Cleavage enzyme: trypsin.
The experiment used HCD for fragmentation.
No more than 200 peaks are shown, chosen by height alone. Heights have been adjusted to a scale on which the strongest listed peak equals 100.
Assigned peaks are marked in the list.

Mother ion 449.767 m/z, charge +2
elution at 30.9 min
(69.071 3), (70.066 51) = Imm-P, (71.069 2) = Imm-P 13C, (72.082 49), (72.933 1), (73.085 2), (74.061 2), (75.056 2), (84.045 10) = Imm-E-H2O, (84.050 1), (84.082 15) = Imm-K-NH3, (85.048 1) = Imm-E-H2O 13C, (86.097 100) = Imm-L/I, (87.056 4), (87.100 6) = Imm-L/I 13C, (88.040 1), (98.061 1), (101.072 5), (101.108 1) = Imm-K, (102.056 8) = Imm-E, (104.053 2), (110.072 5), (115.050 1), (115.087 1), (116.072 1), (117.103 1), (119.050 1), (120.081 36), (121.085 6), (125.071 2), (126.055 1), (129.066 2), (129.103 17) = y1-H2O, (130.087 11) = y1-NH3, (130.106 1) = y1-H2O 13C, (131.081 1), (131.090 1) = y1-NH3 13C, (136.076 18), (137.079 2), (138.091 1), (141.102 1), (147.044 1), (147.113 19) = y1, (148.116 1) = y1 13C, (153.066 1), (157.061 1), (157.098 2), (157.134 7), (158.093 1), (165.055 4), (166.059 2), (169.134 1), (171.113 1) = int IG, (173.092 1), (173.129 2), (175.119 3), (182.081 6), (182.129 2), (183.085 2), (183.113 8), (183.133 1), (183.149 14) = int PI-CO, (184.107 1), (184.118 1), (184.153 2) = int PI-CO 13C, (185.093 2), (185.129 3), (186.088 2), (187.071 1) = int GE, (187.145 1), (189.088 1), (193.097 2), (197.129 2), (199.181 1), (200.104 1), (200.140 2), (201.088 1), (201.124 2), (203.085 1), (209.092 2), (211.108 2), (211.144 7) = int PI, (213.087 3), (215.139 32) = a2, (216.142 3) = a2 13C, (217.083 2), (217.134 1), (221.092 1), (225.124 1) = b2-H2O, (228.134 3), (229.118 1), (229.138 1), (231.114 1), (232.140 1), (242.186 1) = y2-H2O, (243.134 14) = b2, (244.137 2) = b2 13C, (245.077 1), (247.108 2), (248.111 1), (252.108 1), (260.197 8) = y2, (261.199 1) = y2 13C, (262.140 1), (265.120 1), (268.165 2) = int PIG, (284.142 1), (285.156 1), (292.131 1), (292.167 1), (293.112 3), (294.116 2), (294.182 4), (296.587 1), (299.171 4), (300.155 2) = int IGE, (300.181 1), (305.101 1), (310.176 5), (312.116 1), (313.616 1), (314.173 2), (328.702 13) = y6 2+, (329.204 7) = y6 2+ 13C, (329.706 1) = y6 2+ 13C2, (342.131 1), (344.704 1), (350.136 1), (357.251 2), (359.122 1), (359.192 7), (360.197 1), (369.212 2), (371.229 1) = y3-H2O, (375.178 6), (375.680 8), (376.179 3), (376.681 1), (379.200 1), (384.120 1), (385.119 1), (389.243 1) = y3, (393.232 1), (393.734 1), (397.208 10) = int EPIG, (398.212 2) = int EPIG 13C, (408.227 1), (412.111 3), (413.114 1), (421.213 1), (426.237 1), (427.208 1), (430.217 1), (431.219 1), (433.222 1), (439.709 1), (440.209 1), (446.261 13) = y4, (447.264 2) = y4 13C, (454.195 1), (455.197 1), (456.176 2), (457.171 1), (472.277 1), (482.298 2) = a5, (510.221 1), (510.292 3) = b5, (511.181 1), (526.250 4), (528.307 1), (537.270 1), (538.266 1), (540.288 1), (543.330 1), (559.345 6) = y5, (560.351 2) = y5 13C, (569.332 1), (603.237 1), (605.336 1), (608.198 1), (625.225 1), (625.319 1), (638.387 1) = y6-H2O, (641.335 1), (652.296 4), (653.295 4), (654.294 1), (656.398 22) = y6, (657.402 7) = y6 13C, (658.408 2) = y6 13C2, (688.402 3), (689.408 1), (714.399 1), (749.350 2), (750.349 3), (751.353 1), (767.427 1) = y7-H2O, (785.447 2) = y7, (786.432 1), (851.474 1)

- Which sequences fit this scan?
  IEPIGELK (prob. 99%)
Probable second peptide in the scan: VGYSSPLTLHDR/3 at m/z 448.90, with b2 157.098, y1 175.119, y3 427.208, y4 540.288, y5 641.335, y7 851.474